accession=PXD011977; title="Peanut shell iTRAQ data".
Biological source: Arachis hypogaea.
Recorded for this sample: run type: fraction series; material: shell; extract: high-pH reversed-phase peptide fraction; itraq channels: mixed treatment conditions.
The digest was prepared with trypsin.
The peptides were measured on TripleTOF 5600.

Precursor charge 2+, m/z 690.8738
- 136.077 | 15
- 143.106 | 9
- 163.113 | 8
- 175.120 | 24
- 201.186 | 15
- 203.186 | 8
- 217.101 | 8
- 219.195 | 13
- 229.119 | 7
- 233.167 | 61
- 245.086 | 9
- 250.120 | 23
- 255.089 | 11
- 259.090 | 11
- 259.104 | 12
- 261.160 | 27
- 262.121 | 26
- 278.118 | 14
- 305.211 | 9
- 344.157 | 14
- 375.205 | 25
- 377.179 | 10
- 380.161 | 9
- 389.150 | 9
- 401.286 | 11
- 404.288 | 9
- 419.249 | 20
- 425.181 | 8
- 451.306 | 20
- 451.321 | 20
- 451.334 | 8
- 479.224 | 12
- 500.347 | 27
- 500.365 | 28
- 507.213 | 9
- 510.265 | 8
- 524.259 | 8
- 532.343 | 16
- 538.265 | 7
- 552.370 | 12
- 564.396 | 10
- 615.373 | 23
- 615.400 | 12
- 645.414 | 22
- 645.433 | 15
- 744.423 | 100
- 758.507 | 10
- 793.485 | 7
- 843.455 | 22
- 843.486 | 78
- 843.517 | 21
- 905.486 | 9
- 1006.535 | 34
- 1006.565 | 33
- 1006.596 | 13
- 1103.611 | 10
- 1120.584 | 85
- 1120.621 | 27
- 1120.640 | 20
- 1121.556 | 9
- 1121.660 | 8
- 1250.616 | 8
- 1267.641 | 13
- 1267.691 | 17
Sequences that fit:
1) IFNYVEDVLIR | 99%
Modifications: none
Molecular formula: C65H101N15O18
Calculated mass: 1379.7449 Da
Mass error: -8.6 ppm
Backbone bonds with an ion: 9 of 10
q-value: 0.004
Neutral mass: 1379.733 Da
Residues the ladder does not order: none
Annotated peaks:
immonium Y: 136.077
y1: 175.120
internal VE: 229.119
a2: 233.167
b2: 261.160
b3: 375.205
internal NYV: 377.179
y3: 401.286
internal FNY: 425.181
y4: 500.347
b4: 538.265
y5: 615.373
y6: 744.423
y7: 843.486
y8: 1006.565
y9: 1120.584
y10: 1267.691